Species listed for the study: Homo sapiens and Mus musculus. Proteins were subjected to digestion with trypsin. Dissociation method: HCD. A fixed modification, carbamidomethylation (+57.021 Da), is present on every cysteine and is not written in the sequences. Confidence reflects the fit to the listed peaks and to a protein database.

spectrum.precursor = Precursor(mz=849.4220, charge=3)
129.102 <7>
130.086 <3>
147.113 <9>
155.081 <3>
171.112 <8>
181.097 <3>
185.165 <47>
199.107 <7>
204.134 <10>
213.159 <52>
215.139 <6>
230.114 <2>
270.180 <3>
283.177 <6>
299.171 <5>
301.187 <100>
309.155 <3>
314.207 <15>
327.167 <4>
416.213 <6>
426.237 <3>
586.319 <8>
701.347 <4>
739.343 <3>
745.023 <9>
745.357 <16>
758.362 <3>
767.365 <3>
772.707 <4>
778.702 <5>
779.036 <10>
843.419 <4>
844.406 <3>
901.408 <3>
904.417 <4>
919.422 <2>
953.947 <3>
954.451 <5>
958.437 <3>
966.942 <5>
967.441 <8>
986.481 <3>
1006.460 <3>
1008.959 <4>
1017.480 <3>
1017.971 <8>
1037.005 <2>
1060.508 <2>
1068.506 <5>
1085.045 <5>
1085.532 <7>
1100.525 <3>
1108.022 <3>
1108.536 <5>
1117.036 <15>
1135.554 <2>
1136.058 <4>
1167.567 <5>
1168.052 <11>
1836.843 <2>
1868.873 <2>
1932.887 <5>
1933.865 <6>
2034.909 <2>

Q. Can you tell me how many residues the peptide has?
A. A total of 23 residues.

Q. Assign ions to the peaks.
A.
mz,ion
147.113,y1
204.134,y2
301.187,y3
416.213,y4
586.319,y6
701.347,y7
919.422,y8
904.417,y16++
953.947,y17++
1017.971,y18++
1068.506,y19++
1117.036,y20++
745.023,y20+++
778.702,y21+++
213.159,b2
314.207,b3
129.102,y1-H2O
130.086,y1-NH3
283.177,y3-H2O
901.408,y8-H2O
1108.022,y20-H2O++
185.165,a2
843.419,prec-H2O+++
155.081,internal PG
171.112,internal GL
181.097,internal TP-H2O
199.107,internal TP
215.139,internal LT
230.114,internal TQ
309.155,internal PTQ-H2O
327.167,internal PTQ
426.237,internal PTQV
745.357,y20+++ isotope
779.036,y21+++ isotope
954.451,y17++ isotope

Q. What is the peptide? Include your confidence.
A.
#1 VLTPTQVM[Oxidation]NRPSSISW[Dioxidation]DGLDPGK (85%)
#2 VLTPTQVMNRP[Oxidation]SSISW[Dioxidation]DGLDPGK (5%)